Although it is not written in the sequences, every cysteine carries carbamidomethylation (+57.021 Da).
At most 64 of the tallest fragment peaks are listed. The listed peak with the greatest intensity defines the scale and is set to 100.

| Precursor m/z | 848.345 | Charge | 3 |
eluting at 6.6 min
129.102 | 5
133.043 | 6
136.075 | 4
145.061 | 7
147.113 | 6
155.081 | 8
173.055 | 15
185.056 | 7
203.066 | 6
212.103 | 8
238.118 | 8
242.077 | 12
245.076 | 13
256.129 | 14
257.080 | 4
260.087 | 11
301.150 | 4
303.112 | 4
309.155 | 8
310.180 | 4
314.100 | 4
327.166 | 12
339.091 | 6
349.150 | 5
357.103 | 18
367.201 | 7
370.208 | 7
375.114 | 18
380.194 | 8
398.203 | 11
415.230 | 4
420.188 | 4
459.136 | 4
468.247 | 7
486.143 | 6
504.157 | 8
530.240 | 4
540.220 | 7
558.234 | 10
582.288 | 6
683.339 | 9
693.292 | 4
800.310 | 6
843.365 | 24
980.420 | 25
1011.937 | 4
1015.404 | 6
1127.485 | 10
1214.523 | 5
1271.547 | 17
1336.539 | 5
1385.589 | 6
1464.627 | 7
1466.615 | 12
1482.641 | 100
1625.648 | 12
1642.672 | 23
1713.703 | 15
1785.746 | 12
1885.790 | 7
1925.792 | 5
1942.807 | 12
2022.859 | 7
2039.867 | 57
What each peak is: 1482.641 is y13, 2039.867 is y19, 980.420 is y8, 843.365 is y7, 1642.672 is y14, 375.114 is b4, 357.103 is b4-H2O, 1271.547 is y11, 1713.703 is y15, 173.055 is b2, 256.129 is PGT internal, 245.076 is DE internal, 1625.648 is y14-NH3, 1942.807 is y18, 242.077 is b3-H2O, 327.166 is PGTA internal, 260.087 is b3, 398.203 is PGTAA internal, 1127.485 is y9, 558.234 is PGTAAC internal, 683.339 is y6, 212.103 is PN internal, 238.118 is PGT-H2O internal, 504.157 is b5, 155.081 is PG internal, 185.056 is SD-H2O internal, 468.247 is y4, 367.201 is y3, 1885.790 is y17, 1464.627 is y13-H2O, 145.061 is a2, 203.066 is SD internal, 133.043 is imm(C(cam)), 147.113 is y1, 582.288 is y5, 486.143 is b5-H2O, 1385.589 is y12, 129.102 is y1-H2O, 1925.792 is y18-NH3, 1214.523 is y10, 303.112 is AAC internal, 301.150 is GTAA internal, 136.075 is imm(Y), 693.292 is y12++
Peptide call: DGSDEPGTAACPNGSFHCTNTGYK - 0.99
Calculated mass: 2542.0125 Da | Share of listed intensity explained: 83% | Backbone bonds with an ion: 20 of 23 | Neutral mass: 2542.013 Da

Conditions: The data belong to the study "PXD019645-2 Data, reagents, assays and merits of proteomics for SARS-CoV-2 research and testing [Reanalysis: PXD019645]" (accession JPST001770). Peptides were produced with trypsin as the protease. Mass spectrometer used: Orbitrap Fusion Lumos.